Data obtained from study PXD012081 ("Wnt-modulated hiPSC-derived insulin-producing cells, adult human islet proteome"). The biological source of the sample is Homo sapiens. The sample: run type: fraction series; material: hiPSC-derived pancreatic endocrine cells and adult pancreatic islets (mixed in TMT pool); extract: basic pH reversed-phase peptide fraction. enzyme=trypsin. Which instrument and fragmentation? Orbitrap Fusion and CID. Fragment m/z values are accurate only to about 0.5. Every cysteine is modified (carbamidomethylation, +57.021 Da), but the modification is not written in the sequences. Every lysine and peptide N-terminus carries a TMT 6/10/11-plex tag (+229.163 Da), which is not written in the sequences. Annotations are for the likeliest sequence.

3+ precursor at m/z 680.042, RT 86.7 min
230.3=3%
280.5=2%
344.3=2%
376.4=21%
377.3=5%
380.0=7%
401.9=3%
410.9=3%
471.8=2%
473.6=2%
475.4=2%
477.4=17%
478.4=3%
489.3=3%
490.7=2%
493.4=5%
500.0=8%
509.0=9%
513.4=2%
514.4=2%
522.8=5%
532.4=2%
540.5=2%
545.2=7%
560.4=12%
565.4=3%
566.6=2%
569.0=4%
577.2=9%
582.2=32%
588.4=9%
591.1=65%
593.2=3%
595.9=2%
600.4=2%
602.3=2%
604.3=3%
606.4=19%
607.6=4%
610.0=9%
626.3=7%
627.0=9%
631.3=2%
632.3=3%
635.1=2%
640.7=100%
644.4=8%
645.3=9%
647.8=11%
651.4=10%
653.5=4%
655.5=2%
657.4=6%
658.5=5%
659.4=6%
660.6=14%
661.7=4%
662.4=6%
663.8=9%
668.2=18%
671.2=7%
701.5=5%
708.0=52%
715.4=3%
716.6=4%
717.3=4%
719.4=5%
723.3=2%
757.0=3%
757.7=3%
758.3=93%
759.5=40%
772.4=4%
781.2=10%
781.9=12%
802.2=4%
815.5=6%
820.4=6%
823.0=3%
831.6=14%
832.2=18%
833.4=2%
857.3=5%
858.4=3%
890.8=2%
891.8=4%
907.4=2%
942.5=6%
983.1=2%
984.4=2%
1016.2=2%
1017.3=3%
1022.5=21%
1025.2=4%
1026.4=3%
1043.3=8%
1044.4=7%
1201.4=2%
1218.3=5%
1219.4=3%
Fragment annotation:
ion	m/z
y1	376.4
y2	477.4
y3	606.4
y4	719.4
y7^2	509.0
b5	657.4
b7	907.4
b8	1022.5
b9^2	560.4
b11^2	660.6
b13^2	781.9
b14^2	832.2
y3-H2O	588.4
y4-H2O	701.5
y7-H2O^2	500.0
b11-H2O^2	651.4
b12-H2O^2	708.0
y9^2 or b10^2	610.0
y1 13C	377.3
y2 13C	478.4
y3 13C	607.6
Peptide call: AVAGEYSDPVTLETK (fairly high, 90%)
PTMs: only the fixed ones | Calculated monoisotopic mass: 2037.1036 Da | Share of listed intensity explained: 28% | Backbone bonds with an ion: 8 of 14 | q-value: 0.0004